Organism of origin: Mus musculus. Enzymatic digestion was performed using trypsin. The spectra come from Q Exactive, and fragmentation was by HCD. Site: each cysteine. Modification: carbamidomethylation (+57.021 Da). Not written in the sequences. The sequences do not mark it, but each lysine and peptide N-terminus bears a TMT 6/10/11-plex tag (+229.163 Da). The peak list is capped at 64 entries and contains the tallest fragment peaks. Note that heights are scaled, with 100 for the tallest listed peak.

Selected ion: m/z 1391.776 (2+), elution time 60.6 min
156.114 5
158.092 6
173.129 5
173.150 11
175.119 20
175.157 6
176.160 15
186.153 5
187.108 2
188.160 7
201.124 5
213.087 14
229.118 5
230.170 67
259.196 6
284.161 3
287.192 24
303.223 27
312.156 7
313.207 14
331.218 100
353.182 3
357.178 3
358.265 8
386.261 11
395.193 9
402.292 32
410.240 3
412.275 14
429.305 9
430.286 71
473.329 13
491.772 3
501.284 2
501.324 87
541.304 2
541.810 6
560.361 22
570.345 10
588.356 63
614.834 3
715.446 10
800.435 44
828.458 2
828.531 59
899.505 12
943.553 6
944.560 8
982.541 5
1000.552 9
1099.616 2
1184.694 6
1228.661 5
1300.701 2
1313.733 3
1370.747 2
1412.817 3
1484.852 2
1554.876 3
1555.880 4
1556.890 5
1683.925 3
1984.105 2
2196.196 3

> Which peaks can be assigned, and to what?
y1-NH3+ (158.092); int VT-CO (173.129); y1+ (175.119); int VT (201.124); int PD (213.087); int VE (229.118); tag ion (230.170); a1+ (303.223); int PDV (312.156); b1+ (331.218); int VEQ (357.178); a2+ (402.292); b2-H2O+ (412.275); b2+ (430.286); a3+ (473.329); b3+ (501.324); a4+ (560.361); b4-H2O+ (570.345); b4+ (588.356); y7+ (715.446); b6+ (800.435); y8+ (828.531); b7+ (899.505); y9+ (943.553); b8-H2O+ (982.541); b8+ (1000.552); b9+ (1099.616); y11+ (1184.694); b10+ (1228.661); y12+ (1313.733); b12+ (1370.747); y13+ (1412.817); y15+ (1554.876); y15+ M+1 (1555.880); y15+ M+2 (1556.890); y16+ (1683.925)

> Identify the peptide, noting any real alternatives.
TVASPDVTVEAAVEQIDIGGVTLLR
Conf.: 99%